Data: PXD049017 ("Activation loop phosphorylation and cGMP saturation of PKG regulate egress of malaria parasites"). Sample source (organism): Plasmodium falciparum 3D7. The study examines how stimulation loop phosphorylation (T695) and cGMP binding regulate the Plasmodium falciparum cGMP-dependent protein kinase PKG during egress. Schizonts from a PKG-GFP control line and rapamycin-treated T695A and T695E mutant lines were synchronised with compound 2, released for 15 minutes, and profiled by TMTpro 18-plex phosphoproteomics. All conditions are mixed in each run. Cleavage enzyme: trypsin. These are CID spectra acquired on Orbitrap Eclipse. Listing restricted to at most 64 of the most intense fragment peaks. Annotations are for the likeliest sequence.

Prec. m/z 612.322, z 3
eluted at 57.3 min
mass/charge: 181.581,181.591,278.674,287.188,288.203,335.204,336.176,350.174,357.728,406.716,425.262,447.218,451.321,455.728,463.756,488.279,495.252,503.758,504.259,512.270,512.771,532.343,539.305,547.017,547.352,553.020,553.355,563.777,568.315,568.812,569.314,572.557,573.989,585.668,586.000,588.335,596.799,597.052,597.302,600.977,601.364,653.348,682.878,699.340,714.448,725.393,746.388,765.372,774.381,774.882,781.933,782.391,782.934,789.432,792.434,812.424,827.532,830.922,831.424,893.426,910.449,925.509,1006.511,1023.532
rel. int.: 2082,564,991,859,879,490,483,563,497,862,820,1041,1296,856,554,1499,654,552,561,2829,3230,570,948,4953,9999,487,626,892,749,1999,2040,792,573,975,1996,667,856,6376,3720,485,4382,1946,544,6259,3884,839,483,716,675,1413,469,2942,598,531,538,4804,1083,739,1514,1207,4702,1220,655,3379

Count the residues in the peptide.
Its length is 12 residues.

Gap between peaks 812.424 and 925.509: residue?
gap=113.085; residue=leucine or isoleucine (L/I); residue mass=113.084

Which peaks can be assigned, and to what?
288.203 y2 +IR
425.262 y3 +H
539.305 y4 +N
653.348 y5 +N
782.391 y6 +E
910.449 y7 +Q
455.728 y7 2+
1023.532 y8 +I
512.270 y8 2+
568.812 y9 2+ +I
699.340 b3 +[TMTpro]-S[Phospho]NI
812.424 b4 +I
925.509 b5 +I
774.381 b10 2+
830.922 b11 2+ +I
893.426 y7-NH3
447.218 y7-NH3 2+
1006.511 y8-NH3
503.758 y8-NH3 2+
488.279 b2-H3PO4
601.364 b3-H3PO4
714.448 b4-H3PO4
827.532 b5-H3PO4
725.393 b10-H3PO4 2+
781.933 b11-H3PO4 2+
504.259 y8-NH3 2+ 13C
512.771 y8 2+ 13C
569.314 y9 2+ 13C

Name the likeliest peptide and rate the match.
  [TMTpro]-S[Phospho]NIIIQENNHIR (99%)